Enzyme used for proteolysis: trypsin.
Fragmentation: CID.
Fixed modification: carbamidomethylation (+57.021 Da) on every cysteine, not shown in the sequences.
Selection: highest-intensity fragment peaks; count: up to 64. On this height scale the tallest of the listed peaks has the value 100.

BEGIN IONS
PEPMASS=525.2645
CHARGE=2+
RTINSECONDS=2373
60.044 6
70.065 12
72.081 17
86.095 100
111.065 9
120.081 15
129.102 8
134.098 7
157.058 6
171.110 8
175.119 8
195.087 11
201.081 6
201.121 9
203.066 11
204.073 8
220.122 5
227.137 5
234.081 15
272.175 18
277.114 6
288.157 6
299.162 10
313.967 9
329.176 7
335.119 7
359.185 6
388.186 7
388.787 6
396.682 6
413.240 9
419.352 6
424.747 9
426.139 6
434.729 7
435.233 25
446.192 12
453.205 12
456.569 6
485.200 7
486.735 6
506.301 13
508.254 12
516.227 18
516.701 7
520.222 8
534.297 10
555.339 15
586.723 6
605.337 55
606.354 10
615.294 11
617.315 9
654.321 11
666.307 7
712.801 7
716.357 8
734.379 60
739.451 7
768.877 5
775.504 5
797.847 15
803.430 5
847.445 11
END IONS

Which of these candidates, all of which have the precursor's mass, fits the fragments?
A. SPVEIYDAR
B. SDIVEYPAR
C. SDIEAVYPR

C, namely SDIEAVYPR. Matches among the b and y ions: 1 for A, 3 for B and 8 for C.

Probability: 0.99
Peak annotations:
60.04  a1
70.07  imm. P
72.08  imm. V
86.10  imm. L/I
171.11  int. AV
175.12  y1
203.07  b2
288.16  a3
359.19  y6-NH3++
413.24  int. IEAV
435.23  y3
516.23  b5
534.30  y4
605.34  y5
615.29  b6
734.38  y6